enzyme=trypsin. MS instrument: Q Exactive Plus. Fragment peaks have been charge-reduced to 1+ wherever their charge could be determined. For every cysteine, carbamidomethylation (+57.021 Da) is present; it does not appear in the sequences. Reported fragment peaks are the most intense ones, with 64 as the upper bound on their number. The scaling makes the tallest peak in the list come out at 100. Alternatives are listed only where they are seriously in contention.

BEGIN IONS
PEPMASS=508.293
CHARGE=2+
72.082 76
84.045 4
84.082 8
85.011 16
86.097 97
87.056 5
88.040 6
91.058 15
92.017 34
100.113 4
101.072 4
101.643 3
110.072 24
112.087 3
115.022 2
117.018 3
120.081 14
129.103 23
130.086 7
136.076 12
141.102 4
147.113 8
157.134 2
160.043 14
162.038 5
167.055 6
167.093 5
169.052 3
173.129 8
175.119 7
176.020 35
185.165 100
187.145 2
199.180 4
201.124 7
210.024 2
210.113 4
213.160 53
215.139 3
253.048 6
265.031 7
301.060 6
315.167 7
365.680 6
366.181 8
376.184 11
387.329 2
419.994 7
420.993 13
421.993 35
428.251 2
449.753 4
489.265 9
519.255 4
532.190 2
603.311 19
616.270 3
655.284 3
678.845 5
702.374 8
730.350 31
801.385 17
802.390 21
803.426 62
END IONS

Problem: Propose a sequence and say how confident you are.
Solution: VLTVNINDK (99%)

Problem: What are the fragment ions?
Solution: imm V 72.082, imm K-17 84.082, imm L/I 86.097, imm N 87.056, imm D 88.040, y1-18 129.103, y1-17 130.086, y1 147.113, int TV-28 173.129, a2 185.165, int LT-28 187.145, int TV 201.124, b2 213.160, int LT 215.139, int TVN 315.167, y3 376.184, int LTVN 428.251, y8-18^2 449.753, y4 489.265, y5 603.311, y6 702.374, y7 803.426

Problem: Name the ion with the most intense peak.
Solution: You are looking at a2 at m/z 185.165, which corresponds to the first 2 residues (VL), charge 1+, minus CO.

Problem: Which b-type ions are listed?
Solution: b2.

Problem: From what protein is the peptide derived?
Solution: Aminopeptidase N (SAMN05444388_101600, A0A1M5GX19), residues 511 to 519.